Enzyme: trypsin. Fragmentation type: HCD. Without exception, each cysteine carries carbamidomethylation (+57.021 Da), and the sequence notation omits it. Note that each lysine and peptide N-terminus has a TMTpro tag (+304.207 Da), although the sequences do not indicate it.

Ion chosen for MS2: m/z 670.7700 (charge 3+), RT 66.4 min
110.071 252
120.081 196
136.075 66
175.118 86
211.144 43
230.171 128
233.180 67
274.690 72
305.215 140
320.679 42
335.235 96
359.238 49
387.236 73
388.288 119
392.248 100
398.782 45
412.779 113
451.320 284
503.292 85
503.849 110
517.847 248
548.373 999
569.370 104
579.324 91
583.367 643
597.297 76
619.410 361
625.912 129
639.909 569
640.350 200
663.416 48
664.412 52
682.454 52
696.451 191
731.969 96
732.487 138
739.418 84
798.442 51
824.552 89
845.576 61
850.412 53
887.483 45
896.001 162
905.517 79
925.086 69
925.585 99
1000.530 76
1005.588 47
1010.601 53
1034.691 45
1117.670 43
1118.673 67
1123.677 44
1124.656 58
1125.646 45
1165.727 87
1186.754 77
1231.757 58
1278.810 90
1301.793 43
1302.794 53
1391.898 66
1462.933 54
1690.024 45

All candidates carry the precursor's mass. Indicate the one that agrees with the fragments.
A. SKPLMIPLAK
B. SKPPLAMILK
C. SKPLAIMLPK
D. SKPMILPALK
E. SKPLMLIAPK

Option E: SKPLMLIAPK. The number of matched b and y ions is 13 for A, 5 for B, 11 for C, 11 for D and 19 for E.

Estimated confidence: near certain, 99%
Identified fragments: 211.144: int(PL), 274.690: y(2)(2+), 305.215: tag ion, 392.248: b(1), 412.779: b(2)(2+), 451.320: y(1), 517.847: b(4)(2+), 548.373: y(2), 583.367: b(5)(2+), 619.410: y(3), 639.909: b(6)(2+), 696.451: b(7)(2+), 731.969: b(8)(2+), 824.552: b(2), 845.576: y(5), 1034.691: b(4), 1165.727: b(5), 1186.754: y(8), 1278.810: b(6), 1391.898: b(7), 1462.933: b(8)